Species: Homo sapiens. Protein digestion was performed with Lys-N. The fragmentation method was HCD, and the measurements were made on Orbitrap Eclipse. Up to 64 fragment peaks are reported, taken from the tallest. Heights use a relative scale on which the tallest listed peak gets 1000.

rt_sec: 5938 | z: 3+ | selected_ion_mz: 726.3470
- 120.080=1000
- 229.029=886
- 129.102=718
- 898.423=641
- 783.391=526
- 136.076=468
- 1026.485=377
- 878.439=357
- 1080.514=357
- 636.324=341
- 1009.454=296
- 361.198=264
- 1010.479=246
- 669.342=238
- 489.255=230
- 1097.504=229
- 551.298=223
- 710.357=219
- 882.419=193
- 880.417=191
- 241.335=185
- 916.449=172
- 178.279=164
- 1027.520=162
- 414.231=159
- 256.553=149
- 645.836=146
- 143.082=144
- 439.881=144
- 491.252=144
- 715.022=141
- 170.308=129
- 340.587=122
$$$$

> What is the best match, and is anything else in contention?
1. KFFQPTEMAAQDFFQRW: 99%

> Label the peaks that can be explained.
y2	361.198
y3	489.255
y4	636.324
y5	783.391
y6	898.423
y7	1026.485
y8	1097.504
b4	551.298
b7	878.439
b9	1080.514
y6-18	880.417
y7-17	1009.454
internal AA	143.082
immonium F	120.080

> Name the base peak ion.
m/z 120.080, ion immonium F, the immonium ion of phenylalanine.

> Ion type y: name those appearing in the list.
y2, y3, y4, y5, y6, y7 and y8.

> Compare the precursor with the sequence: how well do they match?
Calculated m/z 726.3473 implies an error of -0.4 ppm.

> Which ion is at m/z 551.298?
m/z: 551.298 | Ion: b4 | Description: the first 4 residues (KFFQ), charge 1+